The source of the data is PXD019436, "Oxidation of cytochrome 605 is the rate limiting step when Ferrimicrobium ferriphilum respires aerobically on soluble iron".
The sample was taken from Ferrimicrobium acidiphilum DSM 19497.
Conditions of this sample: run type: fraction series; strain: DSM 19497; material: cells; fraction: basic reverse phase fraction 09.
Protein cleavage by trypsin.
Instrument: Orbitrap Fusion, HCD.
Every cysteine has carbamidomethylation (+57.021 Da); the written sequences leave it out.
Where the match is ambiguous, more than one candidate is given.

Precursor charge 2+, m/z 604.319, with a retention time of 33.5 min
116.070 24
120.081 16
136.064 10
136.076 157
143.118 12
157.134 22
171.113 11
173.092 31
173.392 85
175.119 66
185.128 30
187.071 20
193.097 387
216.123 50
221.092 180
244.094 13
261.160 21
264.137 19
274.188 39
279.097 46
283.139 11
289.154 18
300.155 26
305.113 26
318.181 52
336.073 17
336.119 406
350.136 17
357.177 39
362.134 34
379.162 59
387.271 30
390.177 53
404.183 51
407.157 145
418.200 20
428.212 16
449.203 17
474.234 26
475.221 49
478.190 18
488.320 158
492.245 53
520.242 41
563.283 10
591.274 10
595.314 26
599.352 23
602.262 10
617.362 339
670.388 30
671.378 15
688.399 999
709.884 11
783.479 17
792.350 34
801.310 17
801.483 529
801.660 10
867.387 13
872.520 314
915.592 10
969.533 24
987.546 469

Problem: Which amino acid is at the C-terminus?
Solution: Arginine, symbol R.

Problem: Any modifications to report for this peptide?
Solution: The answer is no.

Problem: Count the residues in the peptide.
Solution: 11 residues long.

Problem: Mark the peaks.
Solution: 136.08 [imm(Y)], 157.13 [int(AL-28)], 175.12 [y1], 185.13 [int(AL)], 187.07 [int(DA)], 193.10 [a2], 221.09 [b2], 274.19 [y2], 279.10 [int(YD)], 300.16 [int(DAL)], 336.12 [b3], 350.14 [int(YDA)], 379.16 [a4], 387.27 [y3], 407.16 [b4], 488.32 [y4], 492.25 [a5], 520.24 [b5], 563.28 [a6], 591.27 [b6], 595.31 [prec-18^2+], 599.35 [y5-18], 617.36 [y5], 670.39 [y6-18], 671.38 [y6-17], 688.40 [y6], 783.48 [y7-18], 801.48 [y7], 872.52 [y8], 969.53 [y9-18], 987.55 [y9]

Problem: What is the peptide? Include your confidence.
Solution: GYDALAETLVR, confident